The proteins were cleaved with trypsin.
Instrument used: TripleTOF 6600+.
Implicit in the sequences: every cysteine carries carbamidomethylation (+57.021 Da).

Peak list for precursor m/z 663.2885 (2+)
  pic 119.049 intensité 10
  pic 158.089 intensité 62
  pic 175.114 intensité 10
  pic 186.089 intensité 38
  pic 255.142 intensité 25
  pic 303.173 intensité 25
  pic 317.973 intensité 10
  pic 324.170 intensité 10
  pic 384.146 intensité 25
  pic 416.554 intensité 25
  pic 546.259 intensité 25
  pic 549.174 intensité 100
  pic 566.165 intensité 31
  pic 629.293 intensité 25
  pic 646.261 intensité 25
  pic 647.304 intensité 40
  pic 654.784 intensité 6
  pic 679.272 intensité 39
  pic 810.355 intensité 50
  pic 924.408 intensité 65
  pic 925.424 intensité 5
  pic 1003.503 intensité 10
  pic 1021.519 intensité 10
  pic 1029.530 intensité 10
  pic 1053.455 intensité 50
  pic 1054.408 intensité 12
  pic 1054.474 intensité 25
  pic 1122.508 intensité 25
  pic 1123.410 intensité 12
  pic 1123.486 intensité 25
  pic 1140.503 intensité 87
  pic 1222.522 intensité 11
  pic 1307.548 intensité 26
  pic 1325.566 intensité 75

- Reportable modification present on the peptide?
  Negative.

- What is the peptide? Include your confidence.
  NASENYTNEQR
Match confidence: secure, 99%

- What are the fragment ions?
  158.09: a(2); 186.09: b(2); 303.17: y(2); 384.15: b(4)-H2O; 546.26: y(4); 629.29: y(5)-H2O; 647.30: y(5); 654.78: precursor-NH3(2+); 679.27: b(6); 810.36: y(6); 924.41: y(7); 1053.46: y(8); 1123.49: y(9)-NH3; 1140.50: y(9); 1325.57: precursor

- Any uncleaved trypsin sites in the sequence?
  Missed cleavages: none.

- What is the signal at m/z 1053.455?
  The signal at m/z 1053.455 corresponds to y(8), namely the last 8 residues (ENYTNEQR), charge 1+.